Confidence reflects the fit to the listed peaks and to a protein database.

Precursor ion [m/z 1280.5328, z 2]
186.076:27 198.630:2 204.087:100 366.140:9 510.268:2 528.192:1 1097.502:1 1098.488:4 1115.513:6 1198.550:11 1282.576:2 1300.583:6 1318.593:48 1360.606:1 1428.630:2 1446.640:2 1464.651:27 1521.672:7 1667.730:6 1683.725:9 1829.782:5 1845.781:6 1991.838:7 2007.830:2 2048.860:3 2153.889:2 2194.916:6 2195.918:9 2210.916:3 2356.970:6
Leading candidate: unassigned
Precursor neutral mass: 2559.051 Da

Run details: Digestion was done with trypsin. Mass spectrometer Q Exactive HF, fragmentation CID.